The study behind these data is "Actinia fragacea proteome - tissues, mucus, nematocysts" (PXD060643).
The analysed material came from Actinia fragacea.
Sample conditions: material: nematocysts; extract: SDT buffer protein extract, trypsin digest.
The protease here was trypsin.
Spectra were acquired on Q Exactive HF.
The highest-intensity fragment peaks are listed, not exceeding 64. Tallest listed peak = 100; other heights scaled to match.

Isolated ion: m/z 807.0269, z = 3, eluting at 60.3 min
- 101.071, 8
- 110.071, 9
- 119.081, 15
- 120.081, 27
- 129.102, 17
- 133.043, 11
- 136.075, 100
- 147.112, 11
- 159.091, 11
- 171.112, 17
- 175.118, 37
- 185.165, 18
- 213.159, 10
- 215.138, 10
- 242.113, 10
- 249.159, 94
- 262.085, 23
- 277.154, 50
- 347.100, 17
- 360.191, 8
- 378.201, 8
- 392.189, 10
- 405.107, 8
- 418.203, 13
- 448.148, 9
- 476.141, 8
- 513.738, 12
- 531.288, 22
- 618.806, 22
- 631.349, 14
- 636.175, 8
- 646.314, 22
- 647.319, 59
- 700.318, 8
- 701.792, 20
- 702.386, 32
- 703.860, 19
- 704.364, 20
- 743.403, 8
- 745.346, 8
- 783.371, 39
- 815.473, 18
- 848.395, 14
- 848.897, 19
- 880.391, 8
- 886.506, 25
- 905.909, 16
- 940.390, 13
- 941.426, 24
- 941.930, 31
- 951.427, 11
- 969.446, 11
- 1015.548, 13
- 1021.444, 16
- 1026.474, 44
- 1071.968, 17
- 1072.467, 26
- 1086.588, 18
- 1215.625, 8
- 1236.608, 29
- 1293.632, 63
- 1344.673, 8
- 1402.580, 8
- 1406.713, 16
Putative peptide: YLTC(cam)ADC(cam)EIGPIGWHDIQDR
Match confidence: very likely, 90%
Lower-ranked matches: none in contention
Monoisotopic mass: 2418.0733 Da
Mass error: -5.9 ppm
Backbone bonds with an ion: 15 of 19
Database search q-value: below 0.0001
Protein: Guanine nucleotide exchange factor MSS4 (LOC116297844, A0A6P8IA16)
Neutral mass: 2418.059 Da
Matched peaks:
- 101.071, 8 [Imm-Q]
- 110.071, 9 [Imm-H]
- 119.081, 15 [unassigned]
- 120.081, 27 [unassigned]
- 129.102, 17 [unassigned]
- 133.043, 11 [Imm-C(cam)]
- 136.075, 100 [Imm-Y]
- 147.112, 11 [unassigned]
- 159.091, 11 [Imm-W]
- 171.112, 17 [internal IG]
- 175.118, 37 [y1]
- 185.165, 18 [unassigned]
- 213.159, 10 [unassigned]
- 215.138, 10 [internal LT]
- 242.113, 10 [unassigned]
- 249.159, 94 [a2]
- 262.085, 23 [internal TC(cam)]
- 277.154, 50 [b2]
- 347.100, 17 [internal C(cam)AD]
- 360.191, 8 [b3-H2O]
- 378.201, 8 [b3]
- 392.189, 10 [y6++]
- 405.107, 8 [internal DC(cam)E]
- 418.203, 13 [y3]
- 448.148, 9 [internal TC(cam)AD]
- 476.141, 8 [internal ADC(cam)E]
- 513.738, 12 [y8++]
- 531.288, 22 [y4]
- 618.806, 22 [y10++]
- 631.349, 14 [unassigned]
- 636.175, 8 [unassigned]
- 646.314, 22 [y5]
- 647.319, 59 [y11++]
- 700.318, 8 [unassigned]
- 701.792, 20 [unassigned]
- 702.386, 32 [unassigned]
- 703.860, 19 [y12++]
- 704.364, 20 [y12++ isotope]
- 743.403, 8 [unassigned]
- 745.346, 8 [unassigned]
- 783.371, 39 [y6]
- 815.473, 18 [unassigned]
- 848.395, 14 [y14++]
- 848.897, 19 [y14++ isotope]
- 880.391, 8 [unassigned]
- 886.506, 25 [unassigned]
- 905.909, 16 [y15++]
- 940.390, 13 [unassigned]
- 941.426, 24 [y16++]
- 941.930, 31 [y16++ isotope]
- 951.427, 11 [unassigned]
- 969.446, 11 [y7]
- 1015.548, 13 [unassigned]
- 1021.444, 16 [y17++]
- 1026.474, 44 [y8]
- 1071.968, 17 [y18++]
- 1072.467, 26 [y18++ isotope]
- 1086.588, 18 [unassigned]
- 1215.625, 8 [unassigned]
- 1236.608, 29 [y10]
- 1293.632, 63 [y11]
- 1344.673, 8 [unassigned]
- 1402.580, 8 [unassigned]
- 1406.713, 16 [y12]